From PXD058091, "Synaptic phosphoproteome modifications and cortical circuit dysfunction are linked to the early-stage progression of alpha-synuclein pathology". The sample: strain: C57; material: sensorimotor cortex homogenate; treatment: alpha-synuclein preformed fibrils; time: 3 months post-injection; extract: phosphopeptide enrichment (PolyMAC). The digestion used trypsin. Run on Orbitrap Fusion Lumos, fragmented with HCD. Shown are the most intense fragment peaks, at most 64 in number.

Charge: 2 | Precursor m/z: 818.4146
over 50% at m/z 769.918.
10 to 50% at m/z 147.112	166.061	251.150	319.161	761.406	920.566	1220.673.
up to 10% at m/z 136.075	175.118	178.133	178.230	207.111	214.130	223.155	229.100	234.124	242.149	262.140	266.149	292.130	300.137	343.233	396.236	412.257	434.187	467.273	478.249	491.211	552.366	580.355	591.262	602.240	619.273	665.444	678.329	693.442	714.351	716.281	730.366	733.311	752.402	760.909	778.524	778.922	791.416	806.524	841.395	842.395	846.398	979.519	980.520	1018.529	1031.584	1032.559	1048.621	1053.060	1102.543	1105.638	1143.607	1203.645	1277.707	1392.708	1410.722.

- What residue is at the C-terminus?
  K (lysine).

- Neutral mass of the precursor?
  1634.815 Da, calculated as (m/z − 1.00728) × 2.

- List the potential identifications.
  RGIS[+79.9663]ALLLNQGNGDK
Confidence: 99%

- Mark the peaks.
  147.112 → y1
262.140 → y2
319.161 → y3
214.130 → b2
678.329 → b6
791.416 → b7
1018.529 → b9
396.236 → b4-H3PO4
467.273 → b5-H3PO4
580.355 → b6-H3PO4
693.442 → b7-H3PO4
806.524 → b8-H3PO4
920.566 → b9-H3PO4
1048.621 → b10-H3PO4
1105.638 → b11-H3PO4

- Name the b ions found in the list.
  b2, b6, b7 and b9.

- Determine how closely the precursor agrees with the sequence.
  The calculated m/z is 818.4143, so the error is +0.3 ppm.

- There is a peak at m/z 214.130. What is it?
  It is b2 at m/z 214.130: the first 2 residues (RG), charge 1+.